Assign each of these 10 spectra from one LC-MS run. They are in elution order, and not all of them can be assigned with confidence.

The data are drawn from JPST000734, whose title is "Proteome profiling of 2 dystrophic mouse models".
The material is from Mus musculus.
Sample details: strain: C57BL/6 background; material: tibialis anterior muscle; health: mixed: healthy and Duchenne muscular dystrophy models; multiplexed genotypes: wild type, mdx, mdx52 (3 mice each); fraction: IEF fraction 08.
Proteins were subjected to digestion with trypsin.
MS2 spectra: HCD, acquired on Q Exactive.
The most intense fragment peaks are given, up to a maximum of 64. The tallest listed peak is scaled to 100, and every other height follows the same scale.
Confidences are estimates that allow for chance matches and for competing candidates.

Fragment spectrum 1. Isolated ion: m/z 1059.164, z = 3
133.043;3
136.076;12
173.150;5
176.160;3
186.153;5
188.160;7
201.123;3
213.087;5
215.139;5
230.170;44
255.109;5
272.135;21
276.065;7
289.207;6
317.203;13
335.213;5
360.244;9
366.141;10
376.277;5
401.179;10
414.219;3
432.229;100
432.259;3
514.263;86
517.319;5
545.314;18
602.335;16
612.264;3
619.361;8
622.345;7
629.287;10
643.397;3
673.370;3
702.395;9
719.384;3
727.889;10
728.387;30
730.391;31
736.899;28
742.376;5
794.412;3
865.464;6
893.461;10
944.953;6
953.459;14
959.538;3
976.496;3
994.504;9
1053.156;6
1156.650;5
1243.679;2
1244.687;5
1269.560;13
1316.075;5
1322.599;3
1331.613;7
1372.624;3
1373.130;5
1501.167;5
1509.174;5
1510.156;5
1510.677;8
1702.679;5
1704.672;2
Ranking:
* (+229.16)-SDIGQYTC(+57.02)DC(+57.02)GTDQ(-17.03)TSGK(+229.16)LDIEDR 30%
Labelled peaks: imm. C(cam) 133.043, imm. Y 136.076, internal Q(-17.03)T 213.087, intact tag 230.170, y2-H2O 272.135, internal C(+57.02)D 276.065, a1 289.207, b1 317.203, y3-H2O 401.179, b2-H2O 414.219, b2 432.229, y4-H2O 514.263, a3 517.319, b3 545.314, b4 602.335, y9-H2O^2 622.345, y5-H2O 629.287, internal GK(+229.16)LD 643.397, y10-NH3^2 673.370, a5 702.395, y11-H2O^2 728.387, b5 730.391, y6-H2O 742.376, a6 865.464, b6 893.461, y15-H2O^2 944.953, b7-H2O 976.496, b7 994.504, prec-H2O^3 1053.156, y8-H2O 1156.650, y9-H2O 1243.679, b9 1269.560, y21^2 1316.075, b20^2 1322.599, y22^2 1372.624, y22^2 isotope 1373.130, b23^2 1501.167, b13 1702.679

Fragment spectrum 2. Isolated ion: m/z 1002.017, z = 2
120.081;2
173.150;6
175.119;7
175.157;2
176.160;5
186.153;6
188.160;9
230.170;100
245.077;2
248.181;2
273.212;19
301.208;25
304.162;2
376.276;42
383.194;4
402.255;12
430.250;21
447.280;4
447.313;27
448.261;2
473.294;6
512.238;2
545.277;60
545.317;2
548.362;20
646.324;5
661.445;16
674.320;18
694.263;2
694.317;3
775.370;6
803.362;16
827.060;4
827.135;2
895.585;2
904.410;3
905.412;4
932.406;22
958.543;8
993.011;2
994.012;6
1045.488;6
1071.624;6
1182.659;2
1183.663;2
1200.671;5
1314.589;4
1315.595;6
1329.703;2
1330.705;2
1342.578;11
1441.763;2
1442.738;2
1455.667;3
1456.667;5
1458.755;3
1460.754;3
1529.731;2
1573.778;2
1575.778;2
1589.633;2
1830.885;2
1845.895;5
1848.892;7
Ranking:
* (+229.16)-AEDEEEIN(-17.03)AELTAK(+229.16) 70%
Labelled peaks: intact tag 230.170, internal ED 245.077, a1 273.212, b1 301.208, y1 376.276, a2 402.255, b2 430.250, y2 447.313, b3 545.277, y3 548.362, a4 646.324, y4 661.445, b4 674.320, a5 775.370, b5 803.362, a6 904.410, b6 932.406, y7 958.543, prec-H2O^2 993.011, b7 1045.488, y8 1071.624, y9-H2O 1182.659, y9-H2O isotope 1183.663, y9 1200.671, a10 1314.589, a10 isotope 1315.595, y10 1329.703, y10 isotope 1330.705, b10 1342.578, b11 1455.667, y11 1458.755, y12 1573.778

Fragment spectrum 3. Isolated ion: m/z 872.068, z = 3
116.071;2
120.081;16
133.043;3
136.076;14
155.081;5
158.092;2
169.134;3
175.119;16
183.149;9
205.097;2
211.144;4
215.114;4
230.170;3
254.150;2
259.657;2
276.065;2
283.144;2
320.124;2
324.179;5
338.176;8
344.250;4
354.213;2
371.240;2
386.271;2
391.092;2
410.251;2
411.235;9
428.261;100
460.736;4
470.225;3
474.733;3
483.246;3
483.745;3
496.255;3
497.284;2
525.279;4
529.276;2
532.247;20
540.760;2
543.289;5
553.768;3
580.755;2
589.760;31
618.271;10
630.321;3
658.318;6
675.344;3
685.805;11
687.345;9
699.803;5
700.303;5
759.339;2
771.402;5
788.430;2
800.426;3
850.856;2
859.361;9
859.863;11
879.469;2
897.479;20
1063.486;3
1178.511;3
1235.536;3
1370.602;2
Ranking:
* (+229.16)-RC(+57.02)ELC(+57.02)DDGYFGDPLGSN(+0.98)GPVR 99%
Labelled peaks: imm. F 120.081, imm. C(cam) 133.043, imm. Y 136.076, internal GP 155.081, y1-NH3 158.092, y1 175.119, internal PL-CO 183.149, internal FG 205.097, internal PL 211.144, intact tag 230.170, internal GPV 254.150, internal C(+57.02)D 276.065, internal FGD 320.124, b3^2 338.176, y3-NH3 354.213, y3 371.240, b1 386.271, internal C(+57.02)DD 391.092, y4-H2O 410.251, y4-NH3 411.235, y4 428.261, internal PLGSN(+0.98) 470.225, b5^2 474.733, b2-NH3 529.276, b6^2 532.247, y5 543.289, b7-H2O^2 580.755, b7^2 589.760, b8^2 618.271, y6 630.321, b3-NH3 658.318, b3 675.344, y7 687.345, b9^2 699.803, b9^2 isotope 700.303, b4-NH3 771.402, b4 788.430, y8 800.426, b12-NH3^2 850.856, b12^2 859.361, b12^2 isotope 859.863, y9-H2O 879.469, y9 897.479, b6 1063.486, b7 1178.511, b8 1235.536

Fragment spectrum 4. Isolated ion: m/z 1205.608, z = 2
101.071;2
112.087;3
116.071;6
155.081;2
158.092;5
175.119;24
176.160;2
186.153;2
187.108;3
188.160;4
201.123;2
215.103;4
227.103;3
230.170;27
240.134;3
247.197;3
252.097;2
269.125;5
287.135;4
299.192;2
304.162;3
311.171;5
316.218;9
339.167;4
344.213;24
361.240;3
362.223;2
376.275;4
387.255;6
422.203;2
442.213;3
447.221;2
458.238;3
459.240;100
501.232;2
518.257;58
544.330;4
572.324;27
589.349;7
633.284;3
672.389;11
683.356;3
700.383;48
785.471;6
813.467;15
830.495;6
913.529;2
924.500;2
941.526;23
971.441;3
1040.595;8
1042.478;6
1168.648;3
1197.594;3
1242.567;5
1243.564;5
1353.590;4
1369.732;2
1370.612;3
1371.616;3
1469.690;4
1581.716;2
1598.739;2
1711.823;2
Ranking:
* (+229.16)-NDLQLQVQAEAEGLAD(-18.01)AEER 65%
* (+229.16)-NDLQLQVQAEAE(-18.01)GLADAEER 10%
* (+229.16)-NDLQLQVQAEAEGLADAE(-18.01)ER 10%
Labelled peaks for the leading candidate: imm. Q 101.071, imm. R-NH3 112.087, y1-NH3 158.092, y1 175.119, intact tag 230.170, y2-NH3 287.135, y2 304.162, a1 316.218, internal GLAD(-18.01) 339.167, b1 344.213, b2-NH3 442.213, b2 459.240, a3 544.330, b3 572.324, a4 672.389, b4-NH3 683.356, b4 700.383, a5 785.471, b5 813.467, a6 913.529, b6-NH3 924.500, b6 941.526, y9 971.441, b7 1040.595, y10 1042.478, b8 1168.648, y12 1242.567, y12 isotope 1243.564, y13-NH3 1353.590, y13 1370.612, y13 isotope 1371.616, y14 1469.690

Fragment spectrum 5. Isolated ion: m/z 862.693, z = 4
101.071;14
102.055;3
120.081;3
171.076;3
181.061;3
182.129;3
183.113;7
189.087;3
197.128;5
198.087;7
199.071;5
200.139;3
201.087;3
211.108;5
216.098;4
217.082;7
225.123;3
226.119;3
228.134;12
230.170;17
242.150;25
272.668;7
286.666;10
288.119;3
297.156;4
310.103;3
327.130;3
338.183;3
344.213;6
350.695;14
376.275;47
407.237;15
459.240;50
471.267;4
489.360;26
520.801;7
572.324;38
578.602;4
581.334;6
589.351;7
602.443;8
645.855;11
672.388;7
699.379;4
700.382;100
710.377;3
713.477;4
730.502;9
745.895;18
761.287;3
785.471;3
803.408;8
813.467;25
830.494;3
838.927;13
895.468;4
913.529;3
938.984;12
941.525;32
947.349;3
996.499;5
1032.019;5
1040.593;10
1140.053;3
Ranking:
* (+229.16)-NDLQLQVQSEADSLADAEERC(+57.02)DQLIK(+229.16) isolated at M+1 99%
Labelled peaks: imm. Q 101.071, imm. E 102.055, internal SE-CO 189.087, internal QS-H2O 198.087, internal SE-H2O 199.071, internal QV-CO 200.139, internal EA 201.087, internal QS 216.098, internal SE 217.082, internal QV 228.134, intact tag 230.170, internal LQ 242.150, internal SEA 288.119, b1 344.213, y1 376.275, b2 459.240, y2 489.360, b3 572.324, y7^2 581.334, y3 602.443, y8^2 645.855, a4 672.388, b4 700.382, y9^2 710.377, y4-NH3 713.477, y4 730.502, y10^2 745.895, a5 785.471, y11^2 803.408, b5 813.467, y12^2 838.927, y13^2 895.468, a6 913.529, y14^2 938.984, b6 941.525, y15^2 996.499, y16^2 1032.019, b7 1040.593, y18^2 1140.053

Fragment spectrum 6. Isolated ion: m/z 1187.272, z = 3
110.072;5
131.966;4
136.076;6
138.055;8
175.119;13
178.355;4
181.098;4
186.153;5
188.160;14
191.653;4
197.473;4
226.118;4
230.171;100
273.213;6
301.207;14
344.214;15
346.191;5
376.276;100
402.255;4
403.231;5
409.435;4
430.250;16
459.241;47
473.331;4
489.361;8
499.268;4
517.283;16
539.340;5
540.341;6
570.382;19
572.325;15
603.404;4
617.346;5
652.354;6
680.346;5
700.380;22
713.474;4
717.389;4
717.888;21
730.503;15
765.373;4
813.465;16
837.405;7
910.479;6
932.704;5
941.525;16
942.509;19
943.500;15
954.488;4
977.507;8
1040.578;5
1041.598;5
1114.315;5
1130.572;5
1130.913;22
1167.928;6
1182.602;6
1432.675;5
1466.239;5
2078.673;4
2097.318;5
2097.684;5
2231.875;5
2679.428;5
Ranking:
* (+229.16)-NDLQLQVQAEQDNLNDAEERC(+57.02)DQLIK(+229.16) isolated at M+2 85%
Labelled peaks: intact tag 230.171, b1 344.214, y1 376.276, b2 459.241, y2 489.361, b3 572.325, b4 700.380, y4-NH3 713.474, y4 730.503, b5 813.465, b6 941.525

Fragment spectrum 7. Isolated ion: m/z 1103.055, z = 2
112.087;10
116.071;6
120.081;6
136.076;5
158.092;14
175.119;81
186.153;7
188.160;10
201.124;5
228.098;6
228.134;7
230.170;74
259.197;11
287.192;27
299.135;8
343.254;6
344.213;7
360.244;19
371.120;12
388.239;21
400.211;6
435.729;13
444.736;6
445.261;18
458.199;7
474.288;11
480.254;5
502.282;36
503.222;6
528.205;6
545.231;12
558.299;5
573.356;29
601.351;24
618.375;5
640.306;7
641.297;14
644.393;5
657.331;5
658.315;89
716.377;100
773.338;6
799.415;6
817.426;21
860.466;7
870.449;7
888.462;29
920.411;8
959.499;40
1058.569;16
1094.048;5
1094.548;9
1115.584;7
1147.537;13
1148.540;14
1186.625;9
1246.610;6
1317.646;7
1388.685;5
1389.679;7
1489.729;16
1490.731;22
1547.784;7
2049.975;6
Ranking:
* (+229.16)-GTGGVDTAAVGAVFDISN(-17.03)ADR 70%
Labelled peaks: imm. R-NH3 112.087, imm. F 120.081, y1-NH3 158.092, y1 175.119, internal IS 201.124, internal AVG 228.134, intact tag 230.170, a1 259.197, b1 287.192, a2 360.244, internal SN(-17.03)AD 371.120, b2 388.239, b3 445.261, y4 458.199, a4 474.288, b4 502.282, y5-NH3 528.205, y5 545.231, a5 573.356, b5 601.351, y6-H2O 640.306, y6 658.315, b6 716.377, y7 773.338, b7-H2O 799.415, b7 817.426, a8 860.466, b8-H2O 870.449, b8 888.462, y8 920.411, b9 959.499, b10 1058.569, prec-H2O^2 1094.048, prec-NH3^2 1094.548, b11 1115.584, y11 1147.537, y11 isotope 1148.540, b12 1186.625, y12 1246.610, y13 1317.646, y14 1388.685, y14 isotope 1389.679, y15 1489.729, y15 isotope 1490.731, b15 1547.784

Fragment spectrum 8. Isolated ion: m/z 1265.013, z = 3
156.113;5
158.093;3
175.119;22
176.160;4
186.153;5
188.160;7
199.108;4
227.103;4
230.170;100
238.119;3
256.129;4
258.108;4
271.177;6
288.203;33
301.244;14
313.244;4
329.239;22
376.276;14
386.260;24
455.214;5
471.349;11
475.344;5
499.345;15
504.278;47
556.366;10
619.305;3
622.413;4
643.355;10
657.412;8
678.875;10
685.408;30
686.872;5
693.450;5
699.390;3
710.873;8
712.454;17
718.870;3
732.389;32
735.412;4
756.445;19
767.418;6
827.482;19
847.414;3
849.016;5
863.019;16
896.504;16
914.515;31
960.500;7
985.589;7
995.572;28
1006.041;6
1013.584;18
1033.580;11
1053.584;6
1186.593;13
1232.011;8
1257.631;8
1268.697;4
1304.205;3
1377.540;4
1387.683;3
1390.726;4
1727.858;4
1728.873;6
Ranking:
* (+229.16)-VGLGEAASVPGTVK(+229.16)PEDK(+100.02)LEAPELDLDSELR 85%
Labelled peaks: y1-NH3 158.093, y1 175.119, internal PE-CO 199.108, internal PE 227.103, intact tag 230.170, internal PGT-H2O 238.119, internal PGT 256.129, internal GEA 258.108, y2-NH3 271.177, y2 288.203, a1 301.244, b1 329.239, b2 386.260, internal PELD 455.214, a3 471.349, b3 499.345, y4 504.278, b4 556.366, y5 619.305, a5 657.412, b5 685.408, internal K(+229.16)PED 699.390, internal PGTVK(+229.16) 712.454, y6 732.389, b6 756.445, b7 827.482, y7 847.414, b14^2 863.019, b8-H2O 896.504, b8 914.515, y8 960.500, a9 985.589, b9-H2O 995.572, b9 1013.584, b17^2 1033.580, y10 1186.593, y11 1257.631, b12 1268.697, y22^2 1390.726, y14 1727.858, y14 isotope 1728.873

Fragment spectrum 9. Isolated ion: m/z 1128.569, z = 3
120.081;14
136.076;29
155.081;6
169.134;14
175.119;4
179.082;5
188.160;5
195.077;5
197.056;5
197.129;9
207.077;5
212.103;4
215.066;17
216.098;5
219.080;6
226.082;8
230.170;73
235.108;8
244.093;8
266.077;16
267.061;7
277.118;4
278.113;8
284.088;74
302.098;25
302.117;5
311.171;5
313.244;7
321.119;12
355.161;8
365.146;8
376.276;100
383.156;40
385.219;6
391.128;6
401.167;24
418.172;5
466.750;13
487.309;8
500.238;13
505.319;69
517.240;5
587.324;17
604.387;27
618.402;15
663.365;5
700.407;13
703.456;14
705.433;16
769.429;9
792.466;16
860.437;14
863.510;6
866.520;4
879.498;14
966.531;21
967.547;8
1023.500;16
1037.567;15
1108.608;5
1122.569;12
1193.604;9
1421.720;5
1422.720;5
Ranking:
* (+229.16)-EK(+100.02)LC(+57.02)YVALDFEQEM(+15.99)ATAASSSSLEK(+229.16) isolated at M+2 90%
Labelled peaks: imm. F 120.081, imm. Y 136.076, internal M(+15.99)A 219.080, intact tag 230.170, internal FE 277.118, y1 376.276, y2-H2O 487.309, y2 505.319, b2 587.324, y3 618.402, b3 700.407, y4 705.433, y5 792.466, b4 860.437, y6 879.498, y7 966.531, b5 1023.500, y8 1037.567, y9 1108.608, b6 1122.569, b7 1193.604, b9 1421.720, b9 isotope 1422.720

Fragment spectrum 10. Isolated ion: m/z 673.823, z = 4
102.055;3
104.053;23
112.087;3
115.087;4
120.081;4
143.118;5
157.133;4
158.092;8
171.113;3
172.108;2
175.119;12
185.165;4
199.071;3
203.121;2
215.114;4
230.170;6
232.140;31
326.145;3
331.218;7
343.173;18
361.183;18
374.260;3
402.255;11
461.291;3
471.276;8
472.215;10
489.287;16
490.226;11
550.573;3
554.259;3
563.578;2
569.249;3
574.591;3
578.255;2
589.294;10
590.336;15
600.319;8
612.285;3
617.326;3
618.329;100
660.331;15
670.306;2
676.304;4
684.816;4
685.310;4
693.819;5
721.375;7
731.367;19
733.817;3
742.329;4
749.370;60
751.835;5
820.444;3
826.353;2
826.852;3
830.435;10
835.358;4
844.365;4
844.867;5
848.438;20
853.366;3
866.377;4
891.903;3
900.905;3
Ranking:
* (+229.16)-TASEMVLADDNFSTIVAAVEEGR plus a calcium ion in place of two protons (+37.947 Da), site not determined 90%
Labelled peaks: imm. E 102.055, imm. M 104.053, imm. R-NH3 112.087, imm. F 120.081, internal VA-CO 143.118, y1-NH3 158.092, internal VA 171.113, y1 175.119, y2-NH3 215.114, intact tag 230.170, y2 232.140, b1 331.218, y3-H2O 343.173, y3 361.183, a2 374.260, b2 402.255, a3 461.291, b3-H2O 471.276, y4-H2O 472.215, b3 489.287, y4 490.226, y5 589.294, a4 590.336, b4-H2O 600.319, b4 618.329, y6 660.331, a5 721.375, y7 731.367, b5 749.370, a6 820.444, y8 830.435, b6 848.438, y16^2 866.377